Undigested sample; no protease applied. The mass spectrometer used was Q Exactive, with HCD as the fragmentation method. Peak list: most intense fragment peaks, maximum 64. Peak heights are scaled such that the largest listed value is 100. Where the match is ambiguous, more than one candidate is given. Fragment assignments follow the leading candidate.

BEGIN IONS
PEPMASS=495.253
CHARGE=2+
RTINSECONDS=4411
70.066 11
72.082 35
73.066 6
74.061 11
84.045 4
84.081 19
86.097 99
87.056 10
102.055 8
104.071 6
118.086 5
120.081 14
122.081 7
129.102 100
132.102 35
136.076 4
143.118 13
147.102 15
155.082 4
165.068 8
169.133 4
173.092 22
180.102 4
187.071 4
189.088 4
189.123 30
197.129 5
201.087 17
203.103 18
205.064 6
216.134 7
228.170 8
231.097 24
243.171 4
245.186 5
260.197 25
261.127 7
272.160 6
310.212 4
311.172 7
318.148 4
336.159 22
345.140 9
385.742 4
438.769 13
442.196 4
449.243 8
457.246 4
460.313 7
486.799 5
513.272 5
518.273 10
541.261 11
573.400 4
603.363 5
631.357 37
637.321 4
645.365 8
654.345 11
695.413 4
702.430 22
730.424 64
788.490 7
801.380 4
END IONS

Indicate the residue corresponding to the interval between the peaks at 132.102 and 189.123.
Between the peaks lies a gap of 57.021, matching glycine (G), for which the residue mass is 57.021.

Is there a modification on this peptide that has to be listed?
Yes (oxidation on M7).

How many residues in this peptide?
It has 9 residues.

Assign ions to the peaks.
132.102 -> y_1 | 189.123 -> y_2 | 336.159 -> y_3 | 449.243 -> y_4 | 645.365 -> y_6 | 231.097 -> b_2 | 345.140 -> b_3 | 442.196 -> b_4 | 541.261 -> b_5 | 654.345 -> b_6 | 801.380 -> b_7 | 272.160 -> y_3-CH4SO | 318.148 -> y_3-H2O | 695.413 -> y_7-CH4SO | 637.321 -> b_6-NH3 | 74.061 -> a_1 | 203.103 -> a_2 | 310.212 -> int. PVI | 311.172 -> int. NPV | 457.246 -> int. PVIM(+15.99) | 70.066 -> immonium P | 72.082 -> immonium V | 84.045 -> immonium E-H2O | 86.097 -> immonium L/I | 87.056 -> immonium N | 102.055 -> immonium E

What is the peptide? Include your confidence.
TENPVIM(+15.99)GL, 99%

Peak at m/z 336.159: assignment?
The ion observed at m/z 336.159 is y_3. It represents the last 3 residues (MGL), charge 1+.